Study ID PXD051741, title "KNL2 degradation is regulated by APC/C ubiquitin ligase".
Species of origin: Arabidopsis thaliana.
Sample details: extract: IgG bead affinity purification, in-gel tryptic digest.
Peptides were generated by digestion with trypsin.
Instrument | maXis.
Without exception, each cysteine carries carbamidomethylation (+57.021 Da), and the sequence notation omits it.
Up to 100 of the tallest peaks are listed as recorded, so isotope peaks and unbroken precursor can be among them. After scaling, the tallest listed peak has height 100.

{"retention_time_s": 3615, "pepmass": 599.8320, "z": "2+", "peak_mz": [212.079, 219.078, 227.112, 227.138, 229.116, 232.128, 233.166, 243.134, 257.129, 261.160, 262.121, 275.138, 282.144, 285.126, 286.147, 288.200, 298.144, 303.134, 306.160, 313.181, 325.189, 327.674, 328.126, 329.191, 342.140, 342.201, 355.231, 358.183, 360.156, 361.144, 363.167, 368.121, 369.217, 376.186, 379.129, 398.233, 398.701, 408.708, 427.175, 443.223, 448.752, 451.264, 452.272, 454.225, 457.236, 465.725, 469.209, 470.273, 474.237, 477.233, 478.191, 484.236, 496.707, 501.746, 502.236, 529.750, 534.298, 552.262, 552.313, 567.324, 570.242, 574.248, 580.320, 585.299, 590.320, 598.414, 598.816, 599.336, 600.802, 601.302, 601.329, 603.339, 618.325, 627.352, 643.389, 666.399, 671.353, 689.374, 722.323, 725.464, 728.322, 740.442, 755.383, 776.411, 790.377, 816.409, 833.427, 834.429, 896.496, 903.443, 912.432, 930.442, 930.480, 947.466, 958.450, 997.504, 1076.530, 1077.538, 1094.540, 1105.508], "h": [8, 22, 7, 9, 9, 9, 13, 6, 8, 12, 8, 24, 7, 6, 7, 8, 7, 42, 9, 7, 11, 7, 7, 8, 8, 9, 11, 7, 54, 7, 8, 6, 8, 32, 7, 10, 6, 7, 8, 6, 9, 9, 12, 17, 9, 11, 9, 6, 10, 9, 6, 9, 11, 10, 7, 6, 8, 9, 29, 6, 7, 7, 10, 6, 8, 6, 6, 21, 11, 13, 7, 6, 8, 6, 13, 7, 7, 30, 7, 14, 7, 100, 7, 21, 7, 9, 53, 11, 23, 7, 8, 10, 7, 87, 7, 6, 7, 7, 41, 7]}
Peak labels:
643.389: y5
740.442: y6
303.134: b2
360.156: b3
896.496: b8
285.126: b2-H2O
275.138: a2
325.189: internal PVQ
Proposed peptide: (+26.02)-EFGVPVQLQR
Conf.: high, 85%
Lower-ranked matches: other [very low, 15%]
PTMs: an acetaldehyde adduct on the N-terminus; Calculated monoisotopic mass: 1197.6506 Da; Precursor mass error: -1.0 ppm; Share of listed intensity explained: 21%; Backbone bonds with an ion: 5 of 9; Neutral mass: 1197.649 Da